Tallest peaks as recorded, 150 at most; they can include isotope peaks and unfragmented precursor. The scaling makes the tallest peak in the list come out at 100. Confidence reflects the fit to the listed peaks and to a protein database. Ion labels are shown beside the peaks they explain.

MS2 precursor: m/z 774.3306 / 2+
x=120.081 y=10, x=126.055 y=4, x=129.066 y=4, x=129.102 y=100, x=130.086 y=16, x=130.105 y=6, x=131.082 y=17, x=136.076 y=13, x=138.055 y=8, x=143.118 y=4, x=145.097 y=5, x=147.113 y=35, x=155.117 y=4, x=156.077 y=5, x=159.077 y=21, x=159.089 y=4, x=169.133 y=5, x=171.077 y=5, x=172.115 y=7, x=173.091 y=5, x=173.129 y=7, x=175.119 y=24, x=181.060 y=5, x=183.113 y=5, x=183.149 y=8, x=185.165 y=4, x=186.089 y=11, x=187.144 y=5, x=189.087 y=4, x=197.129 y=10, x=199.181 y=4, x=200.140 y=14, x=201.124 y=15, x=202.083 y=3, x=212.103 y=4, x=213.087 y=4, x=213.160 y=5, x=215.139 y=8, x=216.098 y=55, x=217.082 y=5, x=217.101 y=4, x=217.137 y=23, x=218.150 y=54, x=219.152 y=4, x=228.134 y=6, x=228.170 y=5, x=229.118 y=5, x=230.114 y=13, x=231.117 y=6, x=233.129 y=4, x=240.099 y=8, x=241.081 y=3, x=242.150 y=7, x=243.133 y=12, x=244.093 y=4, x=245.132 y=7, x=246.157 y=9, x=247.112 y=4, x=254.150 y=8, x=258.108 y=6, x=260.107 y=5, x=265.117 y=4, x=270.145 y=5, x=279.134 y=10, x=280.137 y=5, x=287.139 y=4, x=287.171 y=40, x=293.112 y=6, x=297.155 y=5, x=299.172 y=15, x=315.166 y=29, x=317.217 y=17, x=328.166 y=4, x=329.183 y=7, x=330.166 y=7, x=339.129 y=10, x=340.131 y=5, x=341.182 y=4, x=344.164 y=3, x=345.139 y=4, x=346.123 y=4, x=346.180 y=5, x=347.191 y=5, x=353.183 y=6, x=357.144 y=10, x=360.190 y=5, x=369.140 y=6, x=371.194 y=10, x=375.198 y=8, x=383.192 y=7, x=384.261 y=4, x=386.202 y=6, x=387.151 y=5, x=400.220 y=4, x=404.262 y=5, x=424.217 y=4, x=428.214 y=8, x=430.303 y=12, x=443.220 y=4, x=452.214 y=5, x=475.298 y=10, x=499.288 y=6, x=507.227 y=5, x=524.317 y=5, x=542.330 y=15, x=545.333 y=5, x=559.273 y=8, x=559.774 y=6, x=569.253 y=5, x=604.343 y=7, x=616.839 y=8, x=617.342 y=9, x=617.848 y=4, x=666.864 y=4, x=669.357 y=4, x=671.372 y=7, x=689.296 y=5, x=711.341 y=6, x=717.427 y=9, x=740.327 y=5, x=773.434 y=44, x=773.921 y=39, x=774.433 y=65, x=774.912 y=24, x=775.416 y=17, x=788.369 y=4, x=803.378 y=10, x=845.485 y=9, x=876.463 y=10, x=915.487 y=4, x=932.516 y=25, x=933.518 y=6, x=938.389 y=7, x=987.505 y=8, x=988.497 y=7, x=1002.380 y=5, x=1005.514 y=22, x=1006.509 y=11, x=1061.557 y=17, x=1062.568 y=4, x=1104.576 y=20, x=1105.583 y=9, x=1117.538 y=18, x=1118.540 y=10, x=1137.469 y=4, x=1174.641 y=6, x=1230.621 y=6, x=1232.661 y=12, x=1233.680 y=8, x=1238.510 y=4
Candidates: unidentified
Neutral mass: 1546.647 Da
A peptide near this m/z would explain some peaks: SAGVKVETTEDLVAK (2+), giving y1 147.113, b2 159.077, b3 216.098, y2 218.150, b4 315.166, y3 317.217, y4 430.303, b6 542.330, y5 545.333, b7 671.372, y7 775.416, y8 876.463, y9 1005.514, y10 1104.576, b11 1117.538, b12 1230.621

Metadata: The sample under study is from Mus musculus. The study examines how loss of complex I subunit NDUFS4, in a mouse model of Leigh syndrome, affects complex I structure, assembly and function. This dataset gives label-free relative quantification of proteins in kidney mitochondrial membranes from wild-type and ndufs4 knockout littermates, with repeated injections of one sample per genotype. Experimental condition: material: kidney mitochondrial membranes; genotype: Ndufs4 knockout (-/-); health: Leigh syndrome model; time: age 4-5 weeks. Protein digestion was performed with trypsin. Spectra from Q Exactive HF, fragmentation method HCD.